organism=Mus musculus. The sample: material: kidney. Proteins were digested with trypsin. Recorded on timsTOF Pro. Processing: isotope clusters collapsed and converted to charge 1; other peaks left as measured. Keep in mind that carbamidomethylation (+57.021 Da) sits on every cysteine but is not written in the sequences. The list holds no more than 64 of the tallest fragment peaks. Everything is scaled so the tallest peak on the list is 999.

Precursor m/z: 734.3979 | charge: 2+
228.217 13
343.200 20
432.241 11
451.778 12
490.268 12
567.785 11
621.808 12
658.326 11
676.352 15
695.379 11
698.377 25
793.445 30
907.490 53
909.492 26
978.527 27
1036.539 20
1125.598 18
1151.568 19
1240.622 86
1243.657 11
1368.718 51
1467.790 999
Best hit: VKDFANVYVDAVK
Reliability: almost certain
Intensity explained: 93%
Bonds covered: 8 of 12
Protein: Apolipoprotein A-I (Apoa1, Q00623)
Location: 34-46
Taxon: Mus musculus
Observed mass: 1466.781 Da
Order not shown by the fragments: V7-V9, A11-K13
Fragment ions:
432.241: y4
793.445: y7
907.490: y8
978.527: y9
1125.598: y10
1240.622: y11
1368.718: y12
343.200: b3
490.268: b4
1036.539: b9
1151.568: b10
676.352: y12-NH3^2
658.326: b6-NH3
567.785: b10-NH3^2
1467.790: precursor